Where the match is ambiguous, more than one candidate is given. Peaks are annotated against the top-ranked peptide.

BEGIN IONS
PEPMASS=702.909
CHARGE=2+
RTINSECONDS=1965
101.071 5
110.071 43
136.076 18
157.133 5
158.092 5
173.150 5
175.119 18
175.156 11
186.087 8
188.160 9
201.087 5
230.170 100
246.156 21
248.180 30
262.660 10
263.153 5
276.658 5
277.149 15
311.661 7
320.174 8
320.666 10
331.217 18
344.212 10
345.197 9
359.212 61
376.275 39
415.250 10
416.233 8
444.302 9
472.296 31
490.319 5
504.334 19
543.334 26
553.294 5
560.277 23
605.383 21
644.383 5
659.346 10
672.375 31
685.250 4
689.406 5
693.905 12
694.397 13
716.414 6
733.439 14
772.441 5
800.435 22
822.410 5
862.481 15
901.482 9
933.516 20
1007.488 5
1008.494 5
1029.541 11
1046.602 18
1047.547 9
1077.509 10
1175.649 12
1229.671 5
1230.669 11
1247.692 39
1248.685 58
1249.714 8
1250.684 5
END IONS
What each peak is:
| m/z | ion |
|---|---|
| 376.275 | y1 |
| 504.334 | y2 |
| 605.383 | y3 |
| 733.439 | y4 |
| 862.481 | y5 |
| 933.516 | y6 |
| 1046.602 | y7 |
| 359.212 | b1 |
| 472.296 | b2 |
| 543.334 | b3 |
| 672.375 | b4 |
| 800.435 | b5 |
| 901.482 | b6 |
| 1029.541 | b7 |
| 716.414 | y4-NH3 |
| 331.217 | a1 |
| 444.302 | a2 |
| 644.383 | a4 |
| 772.441 | a5 |
| 693.905 | p-H2O^2 |
| 694.397 | p-NH3^2 |
| 101.071 | Q immonium |
| 230.170 | whole tag |
Matches:
1. [+229.1629]-ELAEQTQK[+229.1629]	99%
Mods: a TMT 6/10/11-plex tag on the N-terminus and a TMT 6/10/11-plex tag on K8
Chemical formula: C55[13C]8H107N13[15N]2O20
Calculated monoisotopic mass: 1403.8026 Da
Share of listed intensity explained: 50%
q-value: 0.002
From protein: RNA helicase (A0T1H4)
Taxon: Plasmodium falciparum
Measured neutral mass: 1403.803 Da
Order not shown by the fragments: none

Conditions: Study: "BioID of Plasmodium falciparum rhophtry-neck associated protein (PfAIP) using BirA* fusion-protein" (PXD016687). Organism: Plasmodium falciparum. Sample conditions: material: schizont-infected erythrocytes; genotype: PfAIP-2xFKBP-GFP with mCherry-FRB-BirA* ligase; extract: streptavidin enrichment of biotinylated proteins; method: TMT labelling, nanoLC-MS/MS Q Exactive Plus, positive DDA; mixed samples: rapalog-treated and untreated. Proteolysis was carried out with trypsin.